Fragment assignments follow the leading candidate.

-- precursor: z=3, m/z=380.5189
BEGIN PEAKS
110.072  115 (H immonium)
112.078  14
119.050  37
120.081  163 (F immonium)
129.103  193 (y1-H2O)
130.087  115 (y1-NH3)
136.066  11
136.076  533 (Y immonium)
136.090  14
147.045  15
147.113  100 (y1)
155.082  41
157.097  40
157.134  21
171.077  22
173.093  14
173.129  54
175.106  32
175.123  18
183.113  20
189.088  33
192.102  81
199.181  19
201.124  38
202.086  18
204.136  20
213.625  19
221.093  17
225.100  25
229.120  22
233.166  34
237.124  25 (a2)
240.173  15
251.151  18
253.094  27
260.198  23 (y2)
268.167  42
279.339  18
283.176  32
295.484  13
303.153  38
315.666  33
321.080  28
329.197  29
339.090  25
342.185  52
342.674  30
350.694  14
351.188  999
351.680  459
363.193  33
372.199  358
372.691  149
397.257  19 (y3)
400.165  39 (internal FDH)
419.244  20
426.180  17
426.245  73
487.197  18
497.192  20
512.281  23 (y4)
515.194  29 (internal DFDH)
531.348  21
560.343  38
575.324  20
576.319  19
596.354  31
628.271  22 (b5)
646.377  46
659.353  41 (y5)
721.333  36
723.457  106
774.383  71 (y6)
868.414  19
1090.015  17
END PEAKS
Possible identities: {"YTTDFDHIK": "99%"}
Modified residues: none | Molecular formula: C52H74N12O17 | Calculated monoisotopic mass: 1138.5295 Da | Error: +4.7 ppm | Bond coverage: 6 of 8 | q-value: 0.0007 | Organism: Saccharomyces cerevisiae | Stretches of unproven order: Y1-T3

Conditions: The sample analysed here came from Saccharomyces cerevisiae. Conditions of this sample: material: mitochondria; genotype: fmp40 deletion; method: Orbitrap Exploris 480, DDA positive mode. The peptides result from digestion with trypsin. Fragmentation technique: HCD.